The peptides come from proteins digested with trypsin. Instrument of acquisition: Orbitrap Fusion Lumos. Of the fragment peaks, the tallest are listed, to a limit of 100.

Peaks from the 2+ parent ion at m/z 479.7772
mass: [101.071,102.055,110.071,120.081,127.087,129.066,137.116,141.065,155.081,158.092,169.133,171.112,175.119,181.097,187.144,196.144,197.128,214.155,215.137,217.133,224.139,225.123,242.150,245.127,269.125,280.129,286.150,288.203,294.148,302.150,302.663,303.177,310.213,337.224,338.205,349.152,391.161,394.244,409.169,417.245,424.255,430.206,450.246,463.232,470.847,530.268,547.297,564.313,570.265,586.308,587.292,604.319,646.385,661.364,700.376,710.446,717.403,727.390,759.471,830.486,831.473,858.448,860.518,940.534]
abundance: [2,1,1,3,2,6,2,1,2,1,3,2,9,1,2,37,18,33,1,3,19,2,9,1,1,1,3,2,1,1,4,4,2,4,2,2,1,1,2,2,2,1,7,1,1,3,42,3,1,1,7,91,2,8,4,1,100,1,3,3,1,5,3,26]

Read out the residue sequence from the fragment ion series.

From precursor m/z 479.7772 and charge 2+, the neutral mass comes to 957.540 Da.

Here is the y series, read from the C-terminus and starting from water plus a proton (19.018):
y1 175.119: +156.101 = R
y2 303.177: +128.058 = Q
y3 450.246: +147.069 = F
y4 547.297: +97.051 = P
y5 604.319: +57.022 = G
y6 717.403: +113.084 = L/I
y7 830.486: +113.083 = L/I
Remainder from the last y ion to MH+: 128.06 = Q

The matching sequence is QIIGPFQR, which has a calculated mass of 957.540 Da. Telling L from I takes more than these masses.

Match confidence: 0.99
Matched peaks:
m/z 175.119: y1
m/z 303.177: y2
m/z 450.246: y3
m/z 547.297: y4
m/z 604.319: y5
m/z 302.663: y5^2+
m/z 717.403: y6
m/z 830.486: y7
m/z 242.150: b2
m/z 158.092: y1-NH3
m/z 286.150: y2-NH3
m/z 530.268: y4-NH3
m/z 587.292: y5-NH3
m/z 294.148: y5-NH3^2+
m/z 700.376: y6-NH3
m/z 224.139: b2-H2O
m/z 225.123: b2-NH3
m/z 337.224: b3-H2O
m/z 338.205: b3-NH3
m/z 394.244: b4-H2O
m/z 101.071: a1
m/z 214.155: a2
m/z 127.087: int GP-CO
m/z 155.081: int GP
m/z 171.112: int IG
m/z 217.133: int PF-CO
m/z 245.127: int PF
m/z 302.150: int GPF
m/z 430.206: int GPFQ
m/z 120.081: Imm-F